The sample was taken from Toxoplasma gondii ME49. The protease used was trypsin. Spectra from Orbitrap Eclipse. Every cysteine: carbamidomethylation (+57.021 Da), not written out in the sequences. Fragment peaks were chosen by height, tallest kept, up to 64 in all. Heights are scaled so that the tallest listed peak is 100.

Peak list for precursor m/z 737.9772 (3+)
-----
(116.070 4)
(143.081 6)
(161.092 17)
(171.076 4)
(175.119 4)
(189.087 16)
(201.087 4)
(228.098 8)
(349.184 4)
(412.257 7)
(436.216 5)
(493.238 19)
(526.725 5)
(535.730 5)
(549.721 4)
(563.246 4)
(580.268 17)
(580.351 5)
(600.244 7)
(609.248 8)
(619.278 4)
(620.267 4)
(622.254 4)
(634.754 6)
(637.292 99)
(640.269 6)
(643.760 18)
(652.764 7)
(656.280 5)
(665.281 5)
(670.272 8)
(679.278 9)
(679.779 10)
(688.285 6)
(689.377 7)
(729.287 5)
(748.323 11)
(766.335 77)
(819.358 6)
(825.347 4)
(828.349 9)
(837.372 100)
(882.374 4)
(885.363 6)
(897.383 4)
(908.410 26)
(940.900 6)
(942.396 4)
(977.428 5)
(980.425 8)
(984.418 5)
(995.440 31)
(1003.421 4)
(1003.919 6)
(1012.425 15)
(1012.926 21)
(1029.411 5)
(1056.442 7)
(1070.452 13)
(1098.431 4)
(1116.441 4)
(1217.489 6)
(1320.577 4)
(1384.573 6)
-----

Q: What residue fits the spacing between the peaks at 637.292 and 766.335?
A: The residue mass of glutamate (E) is 129.043, which matches the gap of 129.043.

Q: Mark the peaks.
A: y9 837.37, y7 637.29, y8 766.34, y11 995.44, y10 908.41, y23^2 13C 1012.93, y5 493.24, b15-18^2 643.76, a2 161.09, y6 580.27, b2 189.09, y23^2 1012.43, b13 1070.45, y8-18 748.32, b16-18^2 13C 679.78, b16-18^2 679.28, b9 828.35, b3-18 228.10, y23-64^2 980.43, b14^2 609.25, b15^2 652.76, b16^2 688.29, y16 1384.57, y9-18 819.36, int. AA 143.08, y23-17^2 1003.92, b14 1217.49, b8 729.29, b13^2 535.73, y4 436.22, y11-18 977.43, b13-18^2 526.73, y22^3 656.28, y3 349.18, int. AE 201.09, y16-64 1320.58, b2-18 171.08, b11 942.40, y7-17 620.27, y7-18 619.28, y6-17 563.25, y23-18^2 1003.42, y1 175.12

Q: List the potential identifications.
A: TSGSSGDHVGGAGM(+15.99)SAAEGSGSSSR
Estimated probability: 99%